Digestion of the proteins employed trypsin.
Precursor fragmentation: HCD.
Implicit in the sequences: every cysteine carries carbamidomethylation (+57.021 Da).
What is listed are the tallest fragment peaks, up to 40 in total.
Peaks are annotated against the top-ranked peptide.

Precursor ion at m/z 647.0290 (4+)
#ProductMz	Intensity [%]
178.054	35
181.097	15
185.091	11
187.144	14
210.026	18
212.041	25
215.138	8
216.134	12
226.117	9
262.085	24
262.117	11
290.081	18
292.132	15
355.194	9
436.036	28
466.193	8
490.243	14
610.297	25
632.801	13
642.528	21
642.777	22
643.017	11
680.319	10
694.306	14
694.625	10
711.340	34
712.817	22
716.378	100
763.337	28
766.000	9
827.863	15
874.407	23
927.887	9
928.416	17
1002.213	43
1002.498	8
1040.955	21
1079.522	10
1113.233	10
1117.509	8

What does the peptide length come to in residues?
Number of residues: 21.

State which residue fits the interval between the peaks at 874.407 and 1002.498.
Observed difference: 128.091. Matching residue: lysine (K). Residue mass: 128.095.

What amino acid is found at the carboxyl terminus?
That is arginine (R).

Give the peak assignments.
216.134 int(SK); 262.085 a2; 290.081 b2; 466.193 b8²⁺; 610.297 y5; 632.801 y10²⁺; 642.528 precursor-H2O⁴⁺; 642.777 precursor-NH3⁴⁺; 694.306 y17³⁺; 711.340 y6; 712.817 y11²⁺; 763.337 y12²⁺; 766.000 y19³⁺; 827.863 y13²⁺; 874.407 y7; 927.887 y15²⁺; 1002.498 y8; 1040.955 y17²⁺; 1117.509 y9

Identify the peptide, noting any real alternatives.
CESKPEAEETCFDKYTGNTYR, almost certain, 99%

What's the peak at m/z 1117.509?
At m/z 1117.509: y9, corresponding to the last 9 residues (DKYTGNTYR), charge 1+.